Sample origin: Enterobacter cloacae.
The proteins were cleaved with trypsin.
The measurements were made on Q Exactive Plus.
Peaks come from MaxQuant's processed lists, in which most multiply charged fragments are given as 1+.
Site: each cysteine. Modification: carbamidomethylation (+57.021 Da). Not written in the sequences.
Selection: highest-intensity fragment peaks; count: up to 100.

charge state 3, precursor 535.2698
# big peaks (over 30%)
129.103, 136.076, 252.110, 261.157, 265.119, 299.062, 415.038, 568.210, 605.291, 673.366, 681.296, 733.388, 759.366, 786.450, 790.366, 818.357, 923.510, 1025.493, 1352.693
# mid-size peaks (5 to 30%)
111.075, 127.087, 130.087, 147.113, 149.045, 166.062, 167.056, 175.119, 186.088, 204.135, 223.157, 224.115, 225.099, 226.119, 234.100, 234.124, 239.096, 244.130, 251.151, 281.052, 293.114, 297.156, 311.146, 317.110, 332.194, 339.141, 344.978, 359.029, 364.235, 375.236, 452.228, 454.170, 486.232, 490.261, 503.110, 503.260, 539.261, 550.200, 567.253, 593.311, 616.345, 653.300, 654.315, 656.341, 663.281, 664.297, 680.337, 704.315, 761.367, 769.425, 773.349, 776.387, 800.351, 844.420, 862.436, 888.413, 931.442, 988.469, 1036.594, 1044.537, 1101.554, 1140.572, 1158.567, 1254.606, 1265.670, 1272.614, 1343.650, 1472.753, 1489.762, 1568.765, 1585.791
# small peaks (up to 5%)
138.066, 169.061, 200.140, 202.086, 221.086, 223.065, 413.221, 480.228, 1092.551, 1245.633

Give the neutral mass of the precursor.
Subtract 1.00728 from the m/z and multiply the result by 3: 1602.788 Da.

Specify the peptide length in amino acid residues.
It contains 17 residues.

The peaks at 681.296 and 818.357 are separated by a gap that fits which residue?
Delta = 137.061; match: histidine (H) (residue mass 137.059).

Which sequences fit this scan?
GGHSGGDIHLGLGNANK - 0.99

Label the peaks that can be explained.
{"y1-18": 129.103, "y1-17": 130.087, "y1": 147.113, "internal NA": 186.088, "internal IH-28": 223.157, "a3": 224.115, "internal HS": 225.099, "b3-18": 234.100, "y2-17": 244.130, "internal IH": 251.151, "b3": 252.110, "y2": 261.157, "a4": 311.146, "internal SGGD": 317.110, "y3": 332.194, "b4": 339.141, "internal IHL": 364.235, "y5-17": 486.232, "y5": 503.260, "b7-18": 550.200, "b7": 568.210, "y6": 616.345, "a8": 653.300, "y7-17": 656.341, "b8-18": 663.281, "y7": 673.366, "b8": 681.296, "y8-17": 769.425, "y8": 786.450, "a9": 790.366, "b9-18": 800.351, "b9": 818.357, "y9": 923.510, "b10": 931.442, "b11": 988.469, "y10": 1036.594, "b12": 1101.554, "b13": 1158.567, "b14-18": 1254.606, "y13": 1265.670, "b14": 1272.614, "b15": 1343.650, "y14": 1352.693, "y15": 1489.762}

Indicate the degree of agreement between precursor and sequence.
We calculate m/z 535.2694, so the error is +0.8 ppm.

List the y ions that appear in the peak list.
y1, y2, y3, y5, y6, y7, y8, y9, y10, y13, y14 and y15.

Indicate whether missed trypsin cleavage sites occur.
Count: 0.

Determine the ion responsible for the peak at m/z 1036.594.
m/z: 1036.594 | Ion: y10 | Description: the last 10 residues (IHLGLGNANK), charge 1+